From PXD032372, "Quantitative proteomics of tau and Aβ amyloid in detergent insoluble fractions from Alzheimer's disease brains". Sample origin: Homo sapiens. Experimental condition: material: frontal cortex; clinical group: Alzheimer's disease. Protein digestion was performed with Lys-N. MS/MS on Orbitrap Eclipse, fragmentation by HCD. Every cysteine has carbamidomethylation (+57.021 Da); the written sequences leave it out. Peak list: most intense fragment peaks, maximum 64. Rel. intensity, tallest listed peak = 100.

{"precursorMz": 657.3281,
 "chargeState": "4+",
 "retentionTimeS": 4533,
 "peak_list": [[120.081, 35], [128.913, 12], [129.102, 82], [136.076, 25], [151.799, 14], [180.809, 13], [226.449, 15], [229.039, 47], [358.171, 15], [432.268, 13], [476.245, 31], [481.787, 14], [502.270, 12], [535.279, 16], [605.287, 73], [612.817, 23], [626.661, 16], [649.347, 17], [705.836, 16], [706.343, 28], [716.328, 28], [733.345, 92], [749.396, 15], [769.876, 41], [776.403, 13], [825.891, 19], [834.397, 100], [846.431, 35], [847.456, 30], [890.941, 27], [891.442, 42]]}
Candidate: KELSSTEAQLHDAQELLQEETRA
Certainty: 90%
Mods: none; Matched intensity: 61%; Bonds covered: 9 of 22; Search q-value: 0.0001; Protein match: Myosin-14 (MYH14, Q7Z406); Position in protein: 1325-1347; Observed mass: 2625.283 Da
Peak labels: [(476.25, "y4+"), (605.29, "y5+ +E"), (733.35, "y6+ +Q"), (846.43, "b8+"), (612.82, "b11++ +QLH"), (705.84, "b13++ +DA"), (769.88, "b14++ +Q"), (834.40, "b15++ +E"), (890.94, "b16++ +L"), (716.33, "y6-NH3+"), (358.17, "y6-H2O++"), (535.28, "b10-H2O++"), (825.89, "b15-NH3++"), (706.34, "b13++ isotope"), (891.44, "b16++ isotope")]